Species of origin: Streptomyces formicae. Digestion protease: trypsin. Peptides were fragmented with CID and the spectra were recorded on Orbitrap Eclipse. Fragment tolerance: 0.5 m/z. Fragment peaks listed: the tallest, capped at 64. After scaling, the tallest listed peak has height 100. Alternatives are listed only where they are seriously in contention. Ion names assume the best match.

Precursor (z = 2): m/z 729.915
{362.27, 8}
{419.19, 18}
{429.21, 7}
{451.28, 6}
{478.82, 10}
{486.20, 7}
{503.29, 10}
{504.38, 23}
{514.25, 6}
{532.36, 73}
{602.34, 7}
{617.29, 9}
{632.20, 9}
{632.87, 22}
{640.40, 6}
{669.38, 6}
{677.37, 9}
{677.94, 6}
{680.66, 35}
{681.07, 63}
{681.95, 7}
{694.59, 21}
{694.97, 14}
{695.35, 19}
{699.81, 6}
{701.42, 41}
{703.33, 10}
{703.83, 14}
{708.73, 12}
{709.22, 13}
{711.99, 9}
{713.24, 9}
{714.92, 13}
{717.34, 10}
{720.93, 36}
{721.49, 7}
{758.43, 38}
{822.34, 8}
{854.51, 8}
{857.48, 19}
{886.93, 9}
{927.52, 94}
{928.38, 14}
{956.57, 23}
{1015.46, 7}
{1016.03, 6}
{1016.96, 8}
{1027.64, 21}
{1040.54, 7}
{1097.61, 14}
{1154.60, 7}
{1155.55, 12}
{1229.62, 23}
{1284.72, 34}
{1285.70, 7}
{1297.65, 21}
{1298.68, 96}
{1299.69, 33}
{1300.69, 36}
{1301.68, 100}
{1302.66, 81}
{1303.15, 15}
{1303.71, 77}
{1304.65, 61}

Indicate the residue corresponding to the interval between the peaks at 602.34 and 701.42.
The interval measures 99.08 and matches valine (V), residue mass 99.07.

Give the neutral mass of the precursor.
1457.815 Da, i.e. (m/z − 1.00728) × 2.

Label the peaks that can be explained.
503.29 is y_5; 602.34 is y_6; 701.42 is y_7; 927.52 is y_9; 1040.54 is y_10; 1097.61 is y_11; 362.27 is b_1; 419.19 is b_2; 532.36 is b_3; 758.43 is b_5; 857.48 is b_6; 956.57 is b_7; 1027.64 is b_8; 1155.55 is b_10; 1284.72 is b_11; 486.20 is y_5-NH3; 514.25 is b_3-H2O; 504.38 is a_3; 720.93 is p-H2O 2+; 928.38 is y_9 iso1; 1285.70 is b_11 iso1

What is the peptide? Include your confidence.
1) (tmtpro)-GGLPEVVAGAER, 99%

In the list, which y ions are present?
y5, y6, y7, y9, y10 and y11.

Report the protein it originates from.
Cys-tRNA(Pro) deacylase YbaK (KY5_1678, A0A291Q5B6), residues 23 to 34.

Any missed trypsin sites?
Missed sites: 0.